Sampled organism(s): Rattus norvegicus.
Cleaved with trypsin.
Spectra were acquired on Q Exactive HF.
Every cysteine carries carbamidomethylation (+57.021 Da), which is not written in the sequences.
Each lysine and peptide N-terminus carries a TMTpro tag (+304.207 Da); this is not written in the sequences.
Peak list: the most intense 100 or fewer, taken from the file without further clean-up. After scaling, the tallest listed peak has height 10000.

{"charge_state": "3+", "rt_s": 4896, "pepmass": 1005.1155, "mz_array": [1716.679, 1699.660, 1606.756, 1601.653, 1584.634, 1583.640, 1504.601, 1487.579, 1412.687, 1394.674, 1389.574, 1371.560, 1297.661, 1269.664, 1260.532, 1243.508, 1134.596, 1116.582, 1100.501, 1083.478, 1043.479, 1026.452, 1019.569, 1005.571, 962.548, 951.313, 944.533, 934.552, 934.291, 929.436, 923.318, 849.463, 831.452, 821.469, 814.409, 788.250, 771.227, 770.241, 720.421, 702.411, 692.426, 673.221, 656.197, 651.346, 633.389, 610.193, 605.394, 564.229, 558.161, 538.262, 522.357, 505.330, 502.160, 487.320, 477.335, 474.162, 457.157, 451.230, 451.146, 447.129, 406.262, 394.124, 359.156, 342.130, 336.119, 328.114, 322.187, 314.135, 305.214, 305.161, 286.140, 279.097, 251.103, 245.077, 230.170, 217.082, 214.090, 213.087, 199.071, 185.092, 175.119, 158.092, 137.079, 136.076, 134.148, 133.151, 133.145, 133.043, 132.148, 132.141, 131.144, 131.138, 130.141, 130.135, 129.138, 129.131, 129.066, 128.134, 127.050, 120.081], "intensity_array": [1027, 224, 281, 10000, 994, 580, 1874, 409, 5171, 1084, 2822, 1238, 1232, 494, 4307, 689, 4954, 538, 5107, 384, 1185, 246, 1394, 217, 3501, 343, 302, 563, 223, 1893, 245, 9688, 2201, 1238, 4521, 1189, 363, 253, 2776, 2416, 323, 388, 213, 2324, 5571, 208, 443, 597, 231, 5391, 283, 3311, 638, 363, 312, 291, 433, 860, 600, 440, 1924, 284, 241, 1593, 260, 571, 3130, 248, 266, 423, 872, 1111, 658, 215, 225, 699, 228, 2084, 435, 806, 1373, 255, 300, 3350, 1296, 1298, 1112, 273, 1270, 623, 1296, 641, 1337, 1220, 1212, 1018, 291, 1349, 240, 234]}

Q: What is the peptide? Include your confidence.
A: TVQSELGDYDPDECGNDYISEFR (confidence 0.99)

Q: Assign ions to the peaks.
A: 175.119 is y1 | 322.187 is y2 | 451.230 is y3 | 538.262 is y4 | 651.346 is y5 | 814.409 is y6 | 929.436 is y7 | 1043.479 is y8 | 1100.501 is y9 | 1260.532 is y10 | 1389.574 is y11 | 1504.601 is y12 | 1601.653 is y13 | 1716.679 is y14 | 406.262 is b1 | 505.330 is b2 | 633.389 is b3 | 720.421 is b4 | 849.463 is b5 | 962.548 is b6 | 1019.569 is b7 | 1134.596 is b8 | 1297.661 is b9 | 1412.687 is b10 | 158.092 is y1-17 | 305.161 is y2-17 | 1026.452 is y8-17 | 1083.478 is y9-17 | 1243.508 is y10-17 | 1371.560 is y11-18 | 1487.579 is y12-17 | 1583.640 is y13-18 | 1584.634 is y13-17 | 1699.660 is y14-17 | 487.320 is b2-18 | 702.411 is b4-18 | 831.452 is b5-18 | 944.533 is b6-18 | 1116.582 is b8-18 | 1394.674 is b10-18 | 1606.756 is b12-18 | 477.335 is a2 | 605.394 is a3 | 692.426 is a4 | 821.469 is a5 | 934.552 is a6 | 1269.664 is a9 | 185.092 is int(DP-28) | 199.071 is int(SE-18) | 213.087 is int(DP) | 217.082 is int(SE) | 245.077 is int(DE) | 251.103 is int(DY-28) | 279.097 is int(DY) | 286.140 is int(LGD) | 328.114 is int(DPD) | 336.119 is int(GDY) | 342.130 is int(PDE) | 394.124 is int(DYD) | 447.129 is int(CGND) | 451.146 is int(GDYD) | 457.157 is int(DPDE) | 502.160 is int(PDEC) | 673.221 is int(PDECGN) | 120.081 is immonium F | 133.043 is immonium C(cam) | 136.076 is immonium Y | 305.214 is tag ion | 128.134 is reporter | 129.131 is reporter | 129.138 is reporter | 130.135 is reporter | 130.141 is reporter | 131.138 is reporter | 131.144 is reporter | 132.141 is reporter | 132.148 is reporter | 133.145 is reporter | 133.151 is reporter | 134.148 is reporter | 137.079 is immonium Y iso1 | 214.090 is int(DP) iso1

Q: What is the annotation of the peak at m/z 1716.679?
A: The peak at m/z 1716.679 is assigned to y14, which represents the last 14 residues (DPDECGNDYISEFR), charge 1+.

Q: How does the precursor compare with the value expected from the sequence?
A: Error -0.3 ppm vs. calculated m/z 1005.1158.

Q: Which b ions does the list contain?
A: b1, b2, b3, b4, b5, b6, b7, b8, b9 and b10.

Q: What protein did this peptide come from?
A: Erythrocyte membrane protein band 4.1-like 3 (Epb41l3, A6KF70), residues 235 to 257 (not unique: other genes encoding it, 2).